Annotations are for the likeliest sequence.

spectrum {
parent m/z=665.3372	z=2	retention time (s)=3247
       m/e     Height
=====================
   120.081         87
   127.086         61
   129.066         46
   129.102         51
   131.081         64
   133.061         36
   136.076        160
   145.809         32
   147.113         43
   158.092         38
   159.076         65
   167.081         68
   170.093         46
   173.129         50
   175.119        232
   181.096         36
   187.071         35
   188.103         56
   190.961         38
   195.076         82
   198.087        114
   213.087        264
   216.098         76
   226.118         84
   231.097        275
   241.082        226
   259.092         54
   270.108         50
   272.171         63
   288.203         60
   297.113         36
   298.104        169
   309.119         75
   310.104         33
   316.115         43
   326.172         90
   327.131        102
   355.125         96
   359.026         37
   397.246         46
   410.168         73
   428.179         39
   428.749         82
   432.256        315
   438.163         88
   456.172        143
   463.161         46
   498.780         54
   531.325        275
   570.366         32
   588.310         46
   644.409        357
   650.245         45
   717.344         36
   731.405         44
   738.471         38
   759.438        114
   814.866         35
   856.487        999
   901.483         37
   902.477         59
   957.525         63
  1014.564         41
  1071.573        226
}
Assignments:
175.12 y1 +R
288.20 y2 +I
432.26 y4 +GS
531.33 y5 +V
644.41 y6 +I
759.44 y7 +D
856.49 y8 +P
428.75 y8++
957.53 y9 +T
1014.56 y10 +G
1071.57 y11 +G
259.09 b2 +EE
316.12 b3 +G
158.09 y1-NH3
498.78 y10-H2O++
241.08 b2-H2O
298.10 b3-H2O
355.13 b4-H2O
456.17 b5-H2O
231.10 a2
131.08 GT-CO internal
159.08 GT internal
187.07 EG internal
198.09 GGT-H2O internal
213.09 PD internal
216.10 GGT internal
326.17 PDI internal
Peptide call: EEGGTPDIVGSIR (0.99)
Error: +2.0 ppm | Explained intensity: 69% | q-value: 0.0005 | Residues the ladder does not order: G10-S11

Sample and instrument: The study examines the function and protein binding partners of the bacterial sulfonolipid IOR-1A, an inhibitor of rosette formation in the choanoflagellate Salpingoeca rosetta. Synthetic photoaffinity IOR probes were applied to live cells or lysates of S. rosetta and of the bacteria Algoriphagus machipongonensis and Echinicola pacifica. After UV crosslinking, probe-bound proteins were enriched and identified by chemical proteomics. The digestion used trypsin.